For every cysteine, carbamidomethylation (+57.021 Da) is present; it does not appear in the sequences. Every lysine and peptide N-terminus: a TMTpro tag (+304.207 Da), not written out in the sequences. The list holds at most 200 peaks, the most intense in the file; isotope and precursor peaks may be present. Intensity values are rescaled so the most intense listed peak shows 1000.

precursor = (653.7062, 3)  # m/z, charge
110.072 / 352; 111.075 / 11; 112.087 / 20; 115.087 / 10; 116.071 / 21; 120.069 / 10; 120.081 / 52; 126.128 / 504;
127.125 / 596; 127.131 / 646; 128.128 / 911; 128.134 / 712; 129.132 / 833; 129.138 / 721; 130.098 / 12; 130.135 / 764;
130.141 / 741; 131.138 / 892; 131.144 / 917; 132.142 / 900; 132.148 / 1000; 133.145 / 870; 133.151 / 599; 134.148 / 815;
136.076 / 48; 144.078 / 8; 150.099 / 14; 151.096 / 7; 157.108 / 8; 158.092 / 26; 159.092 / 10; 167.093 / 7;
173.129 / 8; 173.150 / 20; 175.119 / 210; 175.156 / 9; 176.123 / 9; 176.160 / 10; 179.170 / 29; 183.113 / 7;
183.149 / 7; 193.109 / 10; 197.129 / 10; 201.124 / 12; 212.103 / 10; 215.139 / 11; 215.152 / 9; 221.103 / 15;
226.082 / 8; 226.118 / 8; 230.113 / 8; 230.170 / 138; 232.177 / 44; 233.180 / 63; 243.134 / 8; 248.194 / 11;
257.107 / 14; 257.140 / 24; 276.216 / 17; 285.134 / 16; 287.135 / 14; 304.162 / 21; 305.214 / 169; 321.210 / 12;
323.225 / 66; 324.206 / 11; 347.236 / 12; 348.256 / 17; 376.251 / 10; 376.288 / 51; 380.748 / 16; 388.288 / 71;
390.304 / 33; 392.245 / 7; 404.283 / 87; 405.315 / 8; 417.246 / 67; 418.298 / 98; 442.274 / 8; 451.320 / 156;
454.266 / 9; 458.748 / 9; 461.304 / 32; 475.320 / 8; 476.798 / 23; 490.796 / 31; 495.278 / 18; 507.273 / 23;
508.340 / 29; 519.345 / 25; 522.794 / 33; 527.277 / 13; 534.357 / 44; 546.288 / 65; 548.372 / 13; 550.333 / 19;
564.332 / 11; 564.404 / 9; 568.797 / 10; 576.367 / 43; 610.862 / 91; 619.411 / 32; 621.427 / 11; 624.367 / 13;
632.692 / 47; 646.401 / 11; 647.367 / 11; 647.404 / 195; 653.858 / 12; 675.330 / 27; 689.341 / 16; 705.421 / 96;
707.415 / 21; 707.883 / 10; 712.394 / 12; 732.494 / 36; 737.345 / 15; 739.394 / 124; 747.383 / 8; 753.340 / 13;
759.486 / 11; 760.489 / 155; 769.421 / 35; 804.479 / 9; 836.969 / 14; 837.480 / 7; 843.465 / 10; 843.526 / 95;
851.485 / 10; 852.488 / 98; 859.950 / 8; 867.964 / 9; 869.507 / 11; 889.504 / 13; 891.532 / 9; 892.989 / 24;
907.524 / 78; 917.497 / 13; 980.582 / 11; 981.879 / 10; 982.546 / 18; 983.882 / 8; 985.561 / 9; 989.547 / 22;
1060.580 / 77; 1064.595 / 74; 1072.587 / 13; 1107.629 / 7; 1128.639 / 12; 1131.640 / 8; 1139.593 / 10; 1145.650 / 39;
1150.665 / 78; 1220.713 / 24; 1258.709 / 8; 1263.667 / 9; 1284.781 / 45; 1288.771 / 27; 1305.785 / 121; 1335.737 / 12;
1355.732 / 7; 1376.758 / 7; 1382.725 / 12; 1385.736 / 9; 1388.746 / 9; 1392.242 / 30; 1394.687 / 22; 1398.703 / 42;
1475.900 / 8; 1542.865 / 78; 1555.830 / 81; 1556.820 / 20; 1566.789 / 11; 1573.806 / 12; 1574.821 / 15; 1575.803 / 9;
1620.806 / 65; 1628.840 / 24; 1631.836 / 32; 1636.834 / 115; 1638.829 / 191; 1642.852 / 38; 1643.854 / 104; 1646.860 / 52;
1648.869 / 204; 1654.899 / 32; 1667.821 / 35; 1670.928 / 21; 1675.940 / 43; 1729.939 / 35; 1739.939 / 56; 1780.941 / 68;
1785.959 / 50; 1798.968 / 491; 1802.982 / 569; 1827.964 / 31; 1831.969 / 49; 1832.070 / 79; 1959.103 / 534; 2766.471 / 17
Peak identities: 175.119 (y1) | 304.162 (y2) | 417.246 (y3) | 546.288 (y4) | 675.330 (y5) | 1107.629 (y6) | 1220.713 (y7) | 610.862 (y7++) | 1335.737 (y8) | 1555.830 (y10) | 404.283 (b1) | 461.304 (b2) | 624.367 (b3) | 739.394 (b4) | 1284.781 (b6) | 707.415 (b7++) | 1542.865 (b8) | 157.108 (y1-H2O) | 158.092 (y1-NH3) | 287.135 (y2-NH3) | 376.288 (a1) | 1959.103 (precursor) | 112.087 (R-NH3 immonium) | 136.076 (Y immonium) | 305.214 (whole tag) | 126.128 (reporter) | 127.125 (reporter) | 127.131 (reporter) | 128.128 (reporter) | 128.134 (reporter) | 129.132 (reporter) | 129.138 (reporter) | 130.135 (reporter) | 130.141 (reporter) | 131.138 (reporter) | 131.144 (reporter) | 132.142 (reporter) | 132.148 (reporter) | 133.145 (reporter) | 133.151 (reporter) | 134.148 (reporter) | 176.123 (y1 isotope)
Leading candidate: VGYDLKEEIER 99%
Mods: only the fixed ones; Monoisotopic mass: 1958.0970 Da; Mass error: -0.1 ppm; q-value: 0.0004; Taxon: Python bivittatus; Residues the ladder does not order: none

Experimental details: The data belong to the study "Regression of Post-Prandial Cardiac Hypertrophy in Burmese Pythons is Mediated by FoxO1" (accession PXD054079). The origin of the sample is Python bivittatus. Sample details: material: heart ventricle tissue; mixed: pooled feeding timepoints (TMT multiplex). The enzyme used for digestion was trypsin. Measurements were performed with Q Exactive HF-X as the instrument. Fragment m/z values are singly charged equivalents where a charge could be assigned, and as recorded otherwise.